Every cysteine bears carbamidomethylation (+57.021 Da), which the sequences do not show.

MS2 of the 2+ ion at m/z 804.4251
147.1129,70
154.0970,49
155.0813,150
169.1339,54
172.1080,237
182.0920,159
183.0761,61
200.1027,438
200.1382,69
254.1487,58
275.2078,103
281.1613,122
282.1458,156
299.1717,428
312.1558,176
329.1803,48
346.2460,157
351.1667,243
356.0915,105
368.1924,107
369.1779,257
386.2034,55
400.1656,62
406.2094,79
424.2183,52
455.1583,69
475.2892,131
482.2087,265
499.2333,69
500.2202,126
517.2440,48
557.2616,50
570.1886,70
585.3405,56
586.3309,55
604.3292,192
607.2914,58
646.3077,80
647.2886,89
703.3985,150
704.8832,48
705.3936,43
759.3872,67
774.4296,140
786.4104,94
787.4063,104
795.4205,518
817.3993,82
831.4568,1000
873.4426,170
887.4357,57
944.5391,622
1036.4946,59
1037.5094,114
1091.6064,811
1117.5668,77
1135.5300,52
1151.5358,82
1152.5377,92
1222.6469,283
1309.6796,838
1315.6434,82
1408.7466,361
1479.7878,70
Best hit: QAVSMFLGAVEEAKK (prob. 0.99)
Chemical formula: C71H118N18O22S; Calculated monoisotopic mass: 1606.8389 Da; Share of listed intensity explained: 77%; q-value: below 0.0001; Observed mass: 1606.836 Da; Stretches of unproven order: none
Labelled peaks:
831.4568	y(8)
1309.6796	y(12)
1091.6064	y(10)
944.5391	y(9)
795.4205	prec-H2O++
200.1027	b(2)
299.1717	b(3)
1408.7466	y(13)
1222.6469	y(11)
369.1779	b(4)-NH3
172.1080	a(2)
604.3292	y(5)
182.0920	b(2)-H2O
346.2460	y(3)
282.1458	b(3)-NH3
703.3985	y(6)
774.4296	y(7)
475.2892	y(4)
500.2202	b(5)-NH3
281.1613	b(3)-H2O
368.1924	b(4)-H2O
275.2078	y(2)
647.2886	b(6)-NH3
1315.6434	b(13)-H2O
817.3993	b(8)-NH3
646.3077	b(6)-H2O
147.1129	y(1)
1479.7878	y(14)
200.1382	int(AK)
499.2333	b(5)-H2O
759.3872	b(7)-H2O
183.0761	b(2)-NH3
887.4357	b(9)-H2O
386.2034	b(4)
517.2440	b(5)
704.8832	y(13)++
329.1803	int(EAK)

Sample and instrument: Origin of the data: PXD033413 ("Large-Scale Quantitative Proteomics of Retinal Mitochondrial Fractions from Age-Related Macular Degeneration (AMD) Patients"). The specimen is from Homo sapiens. The sample: material: retinal pigment epithelium, organelle-enriched fraction; clinical group: early AMD (Minnesota Grading System stage 2). Digestion was done with trypsin. The data come from Orbitrap Fusion Lumos.